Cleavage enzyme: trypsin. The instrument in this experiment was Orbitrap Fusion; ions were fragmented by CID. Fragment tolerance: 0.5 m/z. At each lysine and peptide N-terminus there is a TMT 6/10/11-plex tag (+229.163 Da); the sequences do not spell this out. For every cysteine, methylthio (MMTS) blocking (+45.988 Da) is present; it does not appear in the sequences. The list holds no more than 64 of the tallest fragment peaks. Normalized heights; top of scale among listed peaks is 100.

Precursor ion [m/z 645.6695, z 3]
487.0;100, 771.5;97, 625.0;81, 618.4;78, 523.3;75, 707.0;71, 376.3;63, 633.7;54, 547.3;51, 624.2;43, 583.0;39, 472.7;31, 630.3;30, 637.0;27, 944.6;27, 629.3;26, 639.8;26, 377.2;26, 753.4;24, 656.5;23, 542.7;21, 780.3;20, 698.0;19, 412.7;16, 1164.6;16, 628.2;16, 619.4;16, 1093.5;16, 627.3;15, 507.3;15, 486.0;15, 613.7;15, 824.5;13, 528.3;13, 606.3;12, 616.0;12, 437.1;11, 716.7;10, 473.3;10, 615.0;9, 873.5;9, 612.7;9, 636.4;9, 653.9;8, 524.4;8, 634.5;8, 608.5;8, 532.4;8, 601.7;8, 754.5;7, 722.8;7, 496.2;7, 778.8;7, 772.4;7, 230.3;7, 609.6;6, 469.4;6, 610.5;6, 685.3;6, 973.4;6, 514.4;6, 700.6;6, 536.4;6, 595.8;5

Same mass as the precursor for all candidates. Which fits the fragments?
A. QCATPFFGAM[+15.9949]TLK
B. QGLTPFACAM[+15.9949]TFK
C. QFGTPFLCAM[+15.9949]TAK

Answer: B, QGLTPFACAM[+15.9949]TFK. Matched fragment ions of the b and y series: 3 for A, 12 for B and 3 for C.

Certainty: very high
Labelled peaks: 376.3 = y1 | 472.7 = b7++ | 496.2 = y6++ | 523.3 = y2 | 524.4 = y2 isotope | 528.3 = b3 | 547.3 = b8++ | 583.0 = b9++ | 606.3 = y3-H2O | 624.2 = y3 | 629.3 = b4 | 639.8 = precursor-H2O+++ | 653.9 = y9++ | 656.5 = b10++ | 698.0 = b11-H2O++ | 707.0 = b11++ | 753.4 = y4-H2O | 754.5 = y4-H2O isotope | 771.5 = y4 | 772.4 = y4 isotope | 780.3 = b12++ or y12-H2O++ | 824.5 = y5-H2O | 873.5 = b6 | 944.6 = b7 | 973.4 = y6-H2O | 1093.5 = b8 | 1164.6 = b9